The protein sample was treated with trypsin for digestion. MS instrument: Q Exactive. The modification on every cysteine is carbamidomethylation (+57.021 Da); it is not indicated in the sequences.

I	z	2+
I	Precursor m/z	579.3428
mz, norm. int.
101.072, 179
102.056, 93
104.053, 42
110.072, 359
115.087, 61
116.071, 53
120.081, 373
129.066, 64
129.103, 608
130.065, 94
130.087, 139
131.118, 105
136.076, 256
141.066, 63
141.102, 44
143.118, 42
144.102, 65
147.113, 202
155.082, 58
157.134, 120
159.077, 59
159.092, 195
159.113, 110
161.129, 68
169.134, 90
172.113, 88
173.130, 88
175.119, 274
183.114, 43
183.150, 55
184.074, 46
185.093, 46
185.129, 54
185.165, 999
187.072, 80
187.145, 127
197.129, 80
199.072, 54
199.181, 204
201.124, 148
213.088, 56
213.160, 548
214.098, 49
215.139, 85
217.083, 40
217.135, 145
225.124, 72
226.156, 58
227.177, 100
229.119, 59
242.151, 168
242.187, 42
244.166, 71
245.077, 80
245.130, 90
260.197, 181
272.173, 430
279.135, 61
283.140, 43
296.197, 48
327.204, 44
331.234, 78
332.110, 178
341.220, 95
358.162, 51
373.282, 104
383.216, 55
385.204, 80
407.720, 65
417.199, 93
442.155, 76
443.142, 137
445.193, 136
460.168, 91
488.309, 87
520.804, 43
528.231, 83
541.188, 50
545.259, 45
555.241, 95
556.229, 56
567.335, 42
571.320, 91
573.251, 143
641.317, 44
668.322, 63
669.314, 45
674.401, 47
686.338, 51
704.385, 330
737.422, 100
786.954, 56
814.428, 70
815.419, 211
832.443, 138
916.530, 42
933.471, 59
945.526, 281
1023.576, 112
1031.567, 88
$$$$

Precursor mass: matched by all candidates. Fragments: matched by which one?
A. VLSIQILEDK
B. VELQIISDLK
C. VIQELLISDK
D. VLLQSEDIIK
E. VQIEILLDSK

Candidate D, VLLQSEDIIK. Matched b and y ion counts: 3 for A, 3 for B, 4 for C, 8 for D and 2 for E.

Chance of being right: 99%
Assigned peaks:
mz,ion
101.072,imm Q
102.056,imm E
129.103,y1-H2O
130.087,y1-NH3
147.113,y1
185.165,a2
213.160,b2
242.187,y2-H2O
260.197,y2
332.110,internal-SED
358.162,internal-EDI
373.282,y3
407.720,y7-H2O++
445.193,internal-SEDI
460.168,internal-QSED
488.309,y4
520.804,y9-H2O++
704.385,y6
814.428,y7-H2O
815.419,y7-NH3
832.443,y7
945.526,y8